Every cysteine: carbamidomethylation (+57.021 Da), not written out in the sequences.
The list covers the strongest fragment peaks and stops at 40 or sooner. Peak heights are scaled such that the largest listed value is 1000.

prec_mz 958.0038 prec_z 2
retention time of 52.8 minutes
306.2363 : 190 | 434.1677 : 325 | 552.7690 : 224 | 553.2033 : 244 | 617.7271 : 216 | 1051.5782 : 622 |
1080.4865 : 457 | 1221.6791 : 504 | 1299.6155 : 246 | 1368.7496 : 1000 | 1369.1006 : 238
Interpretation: SSQMIFGIAETIVYLSR, 0.90
Mods: none | Monoisotopic mass: 1913.9921 Da | Mass error: +0.5 ppm | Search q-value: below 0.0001 | Residues the ladder does not order: S1-M4, G7-I8, A9-R17
Identified fragments:
306.2363 : 190 [none] | 434.1677 : 325 [b(4)] | 552.7690 : 224 [none] | 553.2033 : 244 [none] | 617.7271 : 216 [none] | 1051.5782 : 622 [y(9)] |
1080.4865 : 457 [none] | 1221.6791 : 504 [y(11)] | 1299.6155 : 246 [none] | 1368.7496 : 1000 [y(12)] | 1369.1006 : 238 [none]

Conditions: The sample under study is from Ferrimicrobium acidiphilum DSM 19497. Sample details: strain: DSM 19497; material: cells. Proteins were digested with trypsin. The fragmentation method was HCD, and the measurements were made on Orbitrap Fusion.